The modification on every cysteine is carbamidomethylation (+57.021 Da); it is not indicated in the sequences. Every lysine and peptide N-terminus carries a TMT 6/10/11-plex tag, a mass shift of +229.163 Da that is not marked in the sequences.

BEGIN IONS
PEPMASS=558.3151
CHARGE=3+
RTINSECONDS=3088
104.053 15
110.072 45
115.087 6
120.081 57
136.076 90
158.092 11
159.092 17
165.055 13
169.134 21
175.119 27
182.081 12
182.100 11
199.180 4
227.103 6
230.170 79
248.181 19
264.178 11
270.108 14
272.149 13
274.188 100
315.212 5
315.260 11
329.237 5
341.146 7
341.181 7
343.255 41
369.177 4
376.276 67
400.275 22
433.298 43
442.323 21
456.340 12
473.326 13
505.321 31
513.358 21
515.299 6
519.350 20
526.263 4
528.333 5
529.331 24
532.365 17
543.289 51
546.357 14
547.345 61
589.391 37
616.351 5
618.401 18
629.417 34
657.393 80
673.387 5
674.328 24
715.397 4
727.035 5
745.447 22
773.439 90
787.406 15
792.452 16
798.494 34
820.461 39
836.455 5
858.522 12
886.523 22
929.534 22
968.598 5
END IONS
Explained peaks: 175.119 y1 | 274.188 y2 | 543.289 y5 | 272.149 y5++ | 674.328 y6 | 787.406 y7 | 343.255 b1 | 400.275 b2 | 547.345 b3 | 773.439 b5 | 886.523 b6 | 158.092 y1-NH3 | 526.263 y5-NH3 | 529.331 b3-H2O | 315.260 a1 | 519.350 a3 | 745.447 a5 | 270.108 int. PGD | 369.177 int. PGDV | 104.053 imm. M | 120.081 imm. F | 230.170 intact tag
Likeliest peptide: LGFPEIIMPGDVR - secure
Mods: only the fixed ones; Chemical formula: C74[13C]4H126N17[15N]O20S; Calculated monoisotopic mass: 1671.9221 Da; Mass error: +0.8 ppm; Bonds covered: 9 of 12; Taxon: Homo sapiens; Precursor neutral mass: 1671.923 Da

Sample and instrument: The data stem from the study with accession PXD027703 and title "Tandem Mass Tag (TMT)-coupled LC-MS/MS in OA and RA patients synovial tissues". Organism(s): Homo sapiens. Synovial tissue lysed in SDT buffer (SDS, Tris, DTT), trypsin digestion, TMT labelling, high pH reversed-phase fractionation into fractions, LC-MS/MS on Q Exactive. Recorded for this sample: run type: fraction series; material: synovial tissue; mixed groups: rheumatoid arthritis pools and osteoarthritis pools; extract: high pH reversed-phase peptide fraction. The peptides result from digestion with trypsin. Tandem mass spectra were obtained on Q Exactive by means of HCD fragmentation.